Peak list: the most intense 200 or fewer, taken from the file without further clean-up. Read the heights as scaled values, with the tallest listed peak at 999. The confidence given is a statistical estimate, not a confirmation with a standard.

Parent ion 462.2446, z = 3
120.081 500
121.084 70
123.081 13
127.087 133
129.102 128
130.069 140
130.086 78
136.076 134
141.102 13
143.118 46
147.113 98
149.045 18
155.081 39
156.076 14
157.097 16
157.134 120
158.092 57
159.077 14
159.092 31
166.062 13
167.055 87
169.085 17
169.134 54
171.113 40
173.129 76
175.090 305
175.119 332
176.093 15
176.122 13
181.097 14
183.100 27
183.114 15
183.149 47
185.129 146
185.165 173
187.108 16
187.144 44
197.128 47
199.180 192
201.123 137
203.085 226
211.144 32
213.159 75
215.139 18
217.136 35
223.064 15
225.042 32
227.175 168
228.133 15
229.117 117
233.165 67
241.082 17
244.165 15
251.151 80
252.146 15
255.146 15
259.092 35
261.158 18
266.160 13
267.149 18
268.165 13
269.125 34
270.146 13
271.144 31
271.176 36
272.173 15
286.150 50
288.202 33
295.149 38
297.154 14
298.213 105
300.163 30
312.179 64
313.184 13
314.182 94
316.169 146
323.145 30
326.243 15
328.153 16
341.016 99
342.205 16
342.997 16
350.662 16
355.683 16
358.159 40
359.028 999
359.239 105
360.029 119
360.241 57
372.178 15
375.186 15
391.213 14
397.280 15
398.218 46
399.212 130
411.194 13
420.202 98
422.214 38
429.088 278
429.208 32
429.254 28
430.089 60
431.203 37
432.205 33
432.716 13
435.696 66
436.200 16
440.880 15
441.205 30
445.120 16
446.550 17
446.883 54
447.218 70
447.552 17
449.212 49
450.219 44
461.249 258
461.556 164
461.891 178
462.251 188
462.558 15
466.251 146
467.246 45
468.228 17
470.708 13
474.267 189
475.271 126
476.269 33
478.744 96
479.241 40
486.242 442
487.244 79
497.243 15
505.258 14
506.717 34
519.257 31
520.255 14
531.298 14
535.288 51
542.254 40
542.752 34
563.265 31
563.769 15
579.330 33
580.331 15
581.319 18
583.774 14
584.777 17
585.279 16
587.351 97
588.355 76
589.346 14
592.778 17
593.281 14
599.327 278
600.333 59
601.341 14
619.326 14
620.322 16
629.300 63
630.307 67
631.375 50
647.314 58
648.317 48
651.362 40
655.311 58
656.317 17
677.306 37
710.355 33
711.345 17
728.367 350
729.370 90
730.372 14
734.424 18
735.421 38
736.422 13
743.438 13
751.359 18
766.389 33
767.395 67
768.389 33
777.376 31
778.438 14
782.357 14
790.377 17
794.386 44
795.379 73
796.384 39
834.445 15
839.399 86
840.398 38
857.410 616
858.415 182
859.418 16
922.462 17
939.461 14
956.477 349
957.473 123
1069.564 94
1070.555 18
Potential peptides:
#1 MALLVQ[Deamidated]ELSSHR: very strong
Modifications: deamidation on Q6
Formula: C59H101N17O19S
Mass error: -4.4 ppm
Protein match: Steroid receptor RNA activator 1 (SRA1, Q9HD15)
Taxon: Homo sapiens
Neutral mass: 1383.712 Da
Annotated peaks:
y1-NH3	158.092
a2	175.090
y1	175.119
a2 13C	176.093
y1 13C	176.122
b2	203.085
y2-NH3	295.149
ALL internal	298.213
y5(2+)	300.163
y2	312.179
y2 13C	313.184
b3	316.169
LLV internal	326.243
y6-H2O(2+)	355.683
VQ[Deamidated]E internal	358.159
Q[Deamidated]EL internal	372.178
ALLV internal	397.280
y3	399.212
y7-H2O(2+)	420.202
y7(2+)	429.208
b4	429.254
y4-H2O	468.228
y8(2+)	478.744
y8(2+) 13C	479.241
y4	486.242
y4 13C	487.244
y9(2+)	535.288
y5-H2O	581.319
y5	599.327
y5 13C	600.333
y5 13C2	601.341
y6-H2O	710.355
y6-NH3	711.345
y6	728.367
y6 13C	729.370
y6 13C2	730.372
y7-H2O	839.399
y7-H2O 13C	840.398
y7	857.410
y7 13C	858.415
y7 13C2	859.418
y8-NH3	939.461
y8	956.477
y8 13C	957.473
y9	1069.564

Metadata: Taxonomy: Homo sapiens. Sample conditions: run type: fraction series; strain: HEK293; material: cells; dose: 250 µg peptide; fraction: 06. Peptides were generated by digestion with trypsin. For these spectra the fragmentation method was HCD.